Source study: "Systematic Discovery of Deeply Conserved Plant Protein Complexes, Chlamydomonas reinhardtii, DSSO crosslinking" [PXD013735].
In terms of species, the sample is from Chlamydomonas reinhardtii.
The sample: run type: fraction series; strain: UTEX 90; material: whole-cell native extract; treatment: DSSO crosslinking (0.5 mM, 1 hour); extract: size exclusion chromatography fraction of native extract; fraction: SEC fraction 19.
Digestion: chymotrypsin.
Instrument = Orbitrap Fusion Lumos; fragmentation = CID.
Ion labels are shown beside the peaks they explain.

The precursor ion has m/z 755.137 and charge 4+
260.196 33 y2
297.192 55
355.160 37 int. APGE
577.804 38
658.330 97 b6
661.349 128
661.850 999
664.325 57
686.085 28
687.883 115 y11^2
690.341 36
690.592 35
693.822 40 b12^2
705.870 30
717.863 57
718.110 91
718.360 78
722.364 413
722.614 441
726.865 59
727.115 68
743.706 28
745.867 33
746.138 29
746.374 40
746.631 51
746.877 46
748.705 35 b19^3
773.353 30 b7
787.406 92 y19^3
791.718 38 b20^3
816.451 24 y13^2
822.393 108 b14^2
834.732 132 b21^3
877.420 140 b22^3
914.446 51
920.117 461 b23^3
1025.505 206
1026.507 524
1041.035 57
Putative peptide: RFAPGEDREAQEKETRLTEEEQKKL
Chance of being right: 90%
Calculated mass: 3016.5214 Da
Explained intensity: 27%
Cleavages seen: 9 of 24
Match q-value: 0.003
Source protein: Elongation factor 3 (CHLRE_04g222700v5, A8ISZ1)